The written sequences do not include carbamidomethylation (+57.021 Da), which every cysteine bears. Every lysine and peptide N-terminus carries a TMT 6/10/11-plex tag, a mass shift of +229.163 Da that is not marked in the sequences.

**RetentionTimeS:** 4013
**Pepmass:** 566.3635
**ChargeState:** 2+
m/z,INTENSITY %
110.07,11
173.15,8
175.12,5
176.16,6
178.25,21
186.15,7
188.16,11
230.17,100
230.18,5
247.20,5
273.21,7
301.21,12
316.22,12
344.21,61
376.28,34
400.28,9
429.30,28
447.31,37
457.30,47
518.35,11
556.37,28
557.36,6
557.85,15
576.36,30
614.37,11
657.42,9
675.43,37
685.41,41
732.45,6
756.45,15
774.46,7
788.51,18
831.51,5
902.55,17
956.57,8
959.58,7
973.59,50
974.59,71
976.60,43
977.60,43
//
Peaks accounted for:
- y1, 376.28
- y2, 447.31
- y3, 518.35
- y5, 732.45
- y6, 831.51
- b1, 301.21
- b2, 400.28
- b4, 614.37
- b5, 685.41
- b6, 756.45
- y2-H2O, 429.30
- a1, 273.21
- a5, 657.42
- precursor-H2O++, 557.36
- precursor-NH3++, 557.85
- intact tag, 230.17
ID: AVVDAAK
Certainty: confident
Molecular formula: C45[13C]8H92N10[15N]2O14 | Mass error: +5.2 ppm | Bonds covered: 5 of 6 | Protein match: Uncharacterized protein (Dhaf_3720, B8FRH6) | Stretches of unproven order: V3-D4

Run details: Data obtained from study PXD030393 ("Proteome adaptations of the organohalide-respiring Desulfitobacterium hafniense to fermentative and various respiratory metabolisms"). Organism(s): Desulfitobacterium hafniense DCB-2. Recorded for this sample: strain: DCB-2; material: cells; extract: OFF-Gel peptide fraction; fraction: 03. Peptides were produced with trypsin as the protease. Mass spectrometer: Orbitrap Fusion Lumos. Fragmentation method: HCD.